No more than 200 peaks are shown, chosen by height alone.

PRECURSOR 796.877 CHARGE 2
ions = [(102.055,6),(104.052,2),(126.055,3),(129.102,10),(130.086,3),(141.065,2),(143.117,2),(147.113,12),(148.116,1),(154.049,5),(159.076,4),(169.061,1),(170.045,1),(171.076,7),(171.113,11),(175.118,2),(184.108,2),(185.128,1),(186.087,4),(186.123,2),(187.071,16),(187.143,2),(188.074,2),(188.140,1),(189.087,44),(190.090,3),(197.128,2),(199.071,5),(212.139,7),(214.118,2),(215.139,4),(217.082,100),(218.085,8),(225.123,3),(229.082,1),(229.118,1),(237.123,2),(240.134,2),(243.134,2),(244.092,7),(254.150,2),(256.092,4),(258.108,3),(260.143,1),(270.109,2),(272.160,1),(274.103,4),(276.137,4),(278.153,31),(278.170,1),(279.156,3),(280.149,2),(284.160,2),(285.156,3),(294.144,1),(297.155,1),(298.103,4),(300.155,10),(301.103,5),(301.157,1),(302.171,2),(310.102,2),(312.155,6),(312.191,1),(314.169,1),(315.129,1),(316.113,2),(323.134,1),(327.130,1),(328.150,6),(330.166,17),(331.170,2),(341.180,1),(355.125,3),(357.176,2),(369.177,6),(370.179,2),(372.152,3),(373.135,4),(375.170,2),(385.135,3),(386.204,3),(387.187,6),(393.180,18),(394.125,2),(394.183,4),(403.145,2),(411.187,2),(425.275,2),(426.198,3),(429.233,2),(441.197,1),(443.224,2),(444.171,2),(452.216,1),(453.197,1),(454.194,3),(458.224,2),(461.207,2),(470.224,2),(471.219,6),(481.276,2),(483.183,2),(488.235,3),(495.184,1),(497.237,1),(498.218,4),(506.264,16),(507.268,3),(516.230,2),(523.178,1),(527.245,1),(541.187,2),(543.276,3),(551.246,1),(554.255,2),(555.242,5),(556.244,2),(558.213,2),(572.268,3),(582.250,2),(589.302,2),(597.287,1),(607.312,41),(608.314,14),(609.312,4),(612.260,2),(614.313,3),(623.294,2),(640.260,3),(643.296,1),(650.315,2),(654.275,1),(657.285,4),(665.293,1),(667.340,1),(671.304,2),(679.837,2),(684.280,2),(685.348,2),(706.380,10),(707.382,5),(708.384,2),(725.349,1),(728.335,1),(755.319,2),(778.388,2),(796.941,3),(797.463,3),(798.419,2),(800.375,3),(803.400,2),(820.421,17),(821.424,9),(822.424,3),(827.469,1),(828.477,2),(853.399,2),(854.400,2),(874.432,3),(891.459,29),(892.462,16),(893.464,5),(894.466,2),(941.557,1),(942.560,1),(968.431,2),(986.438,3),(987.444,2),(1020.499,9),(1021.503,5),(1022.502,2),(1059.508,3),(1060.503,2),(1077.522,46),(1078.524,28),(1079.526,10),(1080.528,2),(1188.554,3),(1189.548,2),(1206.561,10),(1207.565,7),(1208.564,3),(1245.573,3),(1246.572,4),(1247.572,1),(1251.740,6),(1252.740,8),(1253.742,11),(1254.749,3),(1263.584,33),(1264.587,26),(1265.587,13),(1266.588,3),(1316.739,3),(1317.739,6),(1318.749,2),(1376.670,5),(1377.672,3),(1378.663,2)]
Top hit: SELGEGEANVTLDMK [99%]
Modifications: none
Theoretical neutral mass: 1591.7400 Da
Explained intensity: 79%
Cleavages seen: 13 of 14
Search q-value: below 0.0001
Measured neutral mass: 1591.739 Da
Fragment ions:
- imm(E), 102.055
- imm(M), 104.052
- y(1)-H2O, 129.102
- y(1)-NH3, 130.086
- internal-LG-CO, 143.117
- y(1), 147.113
- y(1) M+1, 148.116
- internal-GE-CO, 159.076
- internal-GE-H2O, 169.061
- internal-LG, 171.113
- internal-AN, 186.087
- internal-NV-CO, 186.123
- internal-GE, 187.071
- internal-TL-CO, 187.143
- internal-GE M+1, 188.074
- a(2), 189.087
- a(2) M+1, 190.090
- internal-TL-H2O, 197.128
- b(2)-H2O, 199.071
- internal-NV, 214.118
- internal-TL, 215.139
- b(2), 217.082
- b(2) M+1, 218.085
- internal-EL-H2O, 225.123
- internal-LD, 229.118
- internal-EL, 243.134
- internal-GEG, 244.092
- internal-GEA, 258.108
- y(2)-H2O, 260.143
- y(2), 278.153
- y(2) M+1, 279.156
- internal-ANV, 285.156
- internal-EGE-H2O, 298.103
- internal-ELG, 300.155
- internal-ELG M+1, 301.157
- a(3), 302.171
- b(3)-H2O, 312.155
- internal-EAN, 315.129
- internal-EGE, 316.113
- b(3), 330.166
- b(3) M+1, 331.170
- internal-LGEG, 357.176
- b(4)-H2O, 369.177
- b(4)-H2O M+1, 370.179
- internal-GEAN, 372.152
- internal-GEGE, 373.135
- y(3)-H2O, 375.170
- internal-ANVT, 386.204
- b(4), 387.187
- y(3), 393.180
- y(3) M+1, 394.183
- internal-VTLD, 429.233
- internal-TLDM, 461.207
- a(5), 488.235
- b(5)-H2O, 498.218
- y(4), 506.264
- y(4) M+1, 507.268
- b(5), 516.230
- b(6)-H2O, 555.242
- b(6)-H2O M+1, 556.244
- y(5)-H2O, 589.302
- y(5), 607.312
- y(5) M+1, 608.314
- y(5) M+2, 609.312
- y(12)-H2O++, 623.294
- y(13)-H2O++, 679.837
- b(7)-H2O, 684.280
- y(6), 706.380
- y(6) M+1, 707.382
- y(6) M+2, 708.384
- b(8)-H2O, 755.319
- y(7)-NH3, 803.400
- y(7), 820.421
- y(7) M+1, 821.424
- y(7) M+2, 822.424
- y(8)-NH3, 874.432
- y(8), 891.459
- y(8) M+1, 892.462
- y(8) M+2, 893.464
- y(8) M+3, 894.466
- b(10)-H2O, 968.431
- b(10), 986.438
- b(10) M+1, 987.444
- y(9), 1020.499
- y(9) M+1, 1021.503
- y(9) M+2, 1022.502
- y(10)-H2O, 1059.508
- y(10)-H2O M+1, 1060.503
- y(10), 1077.522
- y(10) M+1, 1078.524
- y(10) M+2, 1079.526
- y(10) M+3, 1080.528
- y(11)-H2O, 1188.554
- y(11)-H2O M+1, 1189.548
- y(11), 1206.561
- y(11) M+1, 1207.565
- y(11) M+2, 1208.564
- y(12)-H2O, 1245.573
- y(12)-NH3, 1246.572
- y(12)-NH3 M+1, 1247.572
- y(12), 1263.584
- y(12) M+1, 1264.587
- y(12) M+2, 1265.587
- y(12) M+3, 1266.588
- y(13), 1376.670
- y(13) M+1, 1377.672
- y(13) M+2, 1378.663

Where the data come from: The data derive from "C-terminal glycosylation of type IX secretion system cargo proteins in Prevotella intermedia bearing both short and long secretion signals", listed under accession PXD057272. The sample was taken from Prevotella intermedia ATCC 25611 = DSM 20706. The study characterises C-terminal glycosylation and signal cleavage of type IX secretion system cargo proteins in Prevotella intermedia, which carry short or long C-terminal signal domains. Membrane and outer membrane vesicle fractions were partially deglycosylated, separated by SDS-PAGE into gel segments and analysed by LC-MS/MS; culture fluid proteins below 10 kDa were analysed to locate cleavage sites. Experimental condition: strain: ATCC 25611; medium: brain-heart infusion and tryptic soy broth with hemin, vitamin K and cysteine; time: 24 h growth. Enzymatic digestion was performed using trypsin. The spectra were recorded on Orbitrap Fusion Lumos.